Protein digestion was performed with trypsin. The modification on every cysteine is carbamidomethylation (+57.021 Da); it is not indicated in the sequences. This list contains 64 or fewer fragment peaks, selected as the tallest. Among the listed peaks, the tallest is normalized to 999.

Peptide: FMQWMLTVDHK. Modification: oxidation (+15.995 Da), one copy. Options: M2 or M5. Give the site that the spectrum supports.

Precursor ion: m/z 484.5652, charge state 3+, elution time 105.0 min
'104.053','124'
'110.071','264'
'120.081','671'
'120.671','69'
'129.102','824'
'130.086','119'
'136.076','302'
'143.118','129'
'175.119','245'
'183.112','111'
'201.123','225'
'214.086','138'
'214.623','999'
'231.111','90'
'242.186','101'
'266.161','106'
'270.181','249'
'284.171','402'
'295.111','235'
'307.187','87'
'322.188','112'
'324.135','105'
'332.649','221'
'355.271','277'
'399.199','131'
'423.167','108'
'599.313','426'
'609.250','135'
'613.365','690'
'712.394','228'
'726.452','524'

Putting the modification on M2 matches b2 at 295.111, b3 at 423.167 and b4 at 609.250; putting it on M5 does not. The site is M2: FM(+15.99)QWMLTVDHK.

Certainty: high
Matched peaks: [(104.053, "imm M"), (110.071, "imm H"), (120.081, "imm F"), (129.102, "y1-H2O"), (130.086, "y1-NH3"), (231.111, "b2-CH4SO"), (266.161, "y2-H2O"), (284.171, "y2"), (295.111, "b2"), (399.199, "y3"), (423.167, "b3"), (599.313, "y5"), (609.250, "b4"), (712.394, "y6")]